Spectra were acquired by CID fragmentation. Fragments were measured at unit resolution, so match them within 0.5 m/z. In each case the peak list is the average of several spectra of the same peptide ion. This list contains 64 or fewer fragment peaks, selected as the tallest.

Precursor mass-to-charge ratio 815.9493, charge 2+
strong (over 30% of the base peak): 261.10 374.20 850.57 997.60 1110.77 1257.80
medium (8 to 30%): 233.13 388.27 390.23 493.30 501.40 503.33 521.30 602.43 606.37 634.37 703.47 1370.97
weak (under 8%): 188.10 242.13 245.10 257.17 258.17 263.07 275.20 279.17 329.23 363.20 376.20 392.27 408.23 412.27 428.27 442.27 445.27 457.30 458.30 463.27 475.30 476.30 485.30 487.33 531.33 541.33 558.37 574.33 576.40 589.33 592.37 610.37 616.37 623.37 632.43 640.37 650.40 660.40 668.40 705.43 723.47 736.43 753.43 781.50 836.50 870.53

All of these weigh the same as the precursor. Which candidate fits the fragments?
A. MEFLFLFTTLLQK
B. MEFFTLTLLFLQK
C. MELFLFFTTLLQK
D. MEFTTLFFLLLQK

Answer: C (MELFLFFTTLLQK). Totals of matched b and y ions: 13 for A, 6 for B, 15 for C and 9 for D.

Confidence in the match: 99%
Ion assignments: 233.13 (a2) | 257.17 (y2-H2O) | 258.17 (y2-NH3) | 261.10 (b2) | 275.20 (y2) | 374.20 (b3) | 388.27 (y3) | 493.30 (a4) | 501.40 (y4) | 503.33 (b4-H2O) | 521.30 (b4) | 602.43 (y5) | 606.37 (a5) | 616.37 (b5-H2O) | 634.37 (b5) | 703.47 (y6) | 753.43 (a6) | 781.50 (b6) | 850.57 (y7) | 997.60 (y8) | 1110.77 (y9) | 1257.80 (y10) | 1370.97 (y11)